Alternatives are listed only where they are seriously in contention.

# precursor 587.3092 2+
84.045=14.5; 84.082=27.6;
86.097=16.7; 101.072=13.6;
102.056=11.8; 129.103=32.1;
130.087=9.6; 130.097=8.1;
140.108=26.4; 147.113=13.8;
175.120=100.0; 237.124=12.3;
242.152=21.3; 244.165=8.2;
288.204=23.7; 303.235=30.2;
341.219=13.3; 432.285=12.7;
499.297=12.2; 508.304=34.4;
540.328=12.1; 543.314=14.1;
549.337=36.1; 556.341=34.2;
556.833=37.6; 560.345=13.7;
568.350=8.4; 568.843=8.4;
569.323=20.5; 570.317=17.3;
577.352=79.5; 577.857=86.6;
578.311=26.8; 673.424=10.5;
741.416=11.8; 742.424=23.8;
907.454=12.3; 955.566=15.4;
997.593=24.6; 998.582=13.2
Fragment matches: 147.113 -> y1 +K | 432.285 -> y3 +K[Propionyl]T | 560.345 -> y4 +Q | 673.424 -> y5 +L | 129.103 -> y1-H2O | 130.087 -> y1-NH3 | 543.314 -> y4-NH3 | 101.072 -> a1 | 578.311 -> precursor-H2O++ | 84.045 -> imm. E-H2O | 84.082 -> imm. K-NH3 | 86.097 -> imm. L/I | 102.056 -> imm. E
Best match: QDEQLQK[Propionyl]TK - toss-up
Measured neutral mass: 1172.604 Da

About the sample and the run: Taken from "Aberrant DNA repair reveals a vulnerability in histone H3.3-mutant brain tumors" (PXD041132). Taxonomy: Homo sapiens. The sample: strain: U2OS; material: cells (histone gel bands from total extract). For digestion, trypsin was used. Setup: Q Exactive HF, HCD.